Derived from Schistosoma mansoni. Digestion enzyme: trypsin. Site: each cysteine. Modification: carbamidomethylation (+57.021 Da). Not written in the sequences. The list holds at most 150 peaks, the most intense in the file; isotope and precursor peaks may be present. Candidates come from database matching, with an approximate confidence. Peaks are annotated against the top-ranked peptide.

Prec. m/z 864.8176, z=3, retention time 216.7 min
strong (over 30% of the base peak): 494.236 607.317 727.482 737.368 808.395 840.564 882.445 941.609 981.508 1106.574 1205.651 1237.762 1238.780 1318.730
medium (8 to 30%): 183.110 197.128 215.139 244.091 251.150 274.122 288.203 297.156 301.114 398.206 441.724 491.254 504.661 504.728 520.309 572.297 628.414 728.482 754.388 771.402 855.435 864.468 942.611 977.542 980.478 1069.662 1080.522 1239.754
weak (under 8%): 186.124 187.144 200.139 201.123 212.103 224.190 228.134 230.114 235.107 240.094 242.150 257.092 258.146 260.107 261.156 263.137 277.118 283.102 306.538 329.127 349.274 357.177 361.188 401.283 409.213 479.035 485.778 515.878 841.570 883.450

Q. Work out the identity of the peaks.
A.
m/z 288.203: y2
m/z 401.283: y3
m/z 628.414: y5
m/z 727.482: y6
m/z 840.564: y7
m/z 941.609: y8
m/z 1069.662: y9
m/z 1237.762: y11
m/z 244.091: b2
m/z 357.177: b3
m/z 494.236: b4
m/z 607.317: b5
m/z 754.388: b6
m/z 882.445: b7
m/z 441.724: b7(2+)
m/z 981.508: b8
m/z 491.254: b8(2+)
m/z 737.368: b6-NH3
m/z 187.144: int. LT-CO
m/z 197.128: int. LT-H2O
m/z 200.139: int. QV-CO
m/z 212.103: int. QT-H2O
m/z 215.139: int. LT
m/z 228.134: int. QV
m/z 230.114: int. QT
m/z 251.150: int. IH
m/z 261.156: int. LF
m/z 297.156: int. PAQ
m/z 329.127: int. CPA
m/z 728.482: y6 M+1
m/z 841.570: y7 M+1
m/z 883.450: b7 M+1
m/z 942.611: y8 M+1

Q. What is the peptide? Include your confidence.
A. NEIHLFQVLTCPAQTLVNLLLR
Confidence: confident
Alternative assignments: none

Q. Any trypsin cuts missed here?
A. No, none.

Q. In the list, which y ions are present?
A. y2, y3, y5, y6, y7, y8, y9 and y11.